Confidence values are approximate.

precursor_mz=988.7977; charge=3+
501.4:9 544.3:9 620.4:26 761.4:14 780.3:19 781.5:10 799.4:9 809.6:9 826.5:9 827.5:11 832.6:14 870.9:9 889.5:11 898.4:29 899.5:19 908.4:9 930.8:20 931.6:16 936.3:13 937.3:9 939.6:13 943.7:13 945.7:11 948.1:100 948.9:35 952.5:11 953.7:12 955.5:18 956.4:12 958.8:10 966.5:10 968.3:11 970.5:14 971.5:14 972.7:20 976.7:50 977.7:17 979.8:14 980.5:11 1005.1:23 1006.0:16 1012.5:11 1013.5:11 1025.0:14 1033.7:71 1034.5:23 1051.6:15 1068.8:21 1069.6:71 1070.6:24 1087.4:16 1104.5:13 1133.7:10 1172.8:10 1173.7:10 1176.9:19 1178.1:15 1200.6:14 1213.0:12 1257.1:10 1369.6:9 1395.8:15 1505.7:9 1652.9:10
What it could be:
1) VVLEVASEAGGGPPASNVELC[Carbamidomethyl]M[Oxidation]C[Carbamidomethyl]PANYR at M+1 - 85%
PTMs: carbamidomethylation on C21, oxidation on M22 and carbamidomethylation on C23
Calculated mass: 2962.3623 Da
Explained intensity: 51%
From protein: Laminin subunit alpha-5 (Lama5, F1MAN8)
Protein positions: 1811-1838
Neutral mass: 2963.371 Da (M+1 peak)
Order taken from the database: V1-A6, P13-E19, C21-M22, P24-R28
Ions assigned: 948.1 y16(2+) | 1069.6 b12 | 1033.7 y19(2+) | 976.7 y17(2+) | 898.4 b9 | 620.4 y5 | 1070.6 b12 M+1 | 1005.1 y18(2+) | 780.3 y6 | 1176.9 y22(2+) | 955.5 b10 | 1087.4 y8 | 1051.6 b12-18 | 1200.6 y9 | 956.4 b10 M+1 | 1012.5 b11 | 827.5 b8 | 1133.7 y21(2+) | 1172.8 b23(2+) | 781.5 y6 M+1 | 799.4 a8 | 544.3 y8(2+)

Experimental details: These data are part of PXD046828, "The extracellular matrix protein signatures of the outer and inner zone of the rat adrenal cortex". Taxonomy: Rattus norvegicus. Recorded for this sample: strain: Sprague-Dawley; extract: decellularized extracellular matrix; sex: female. The sample was digested using trypsin. Fragmentation: CID; instrument: LTQ Orbitrap Velos. Expect fragment mass errors of up to 0.5 m/z.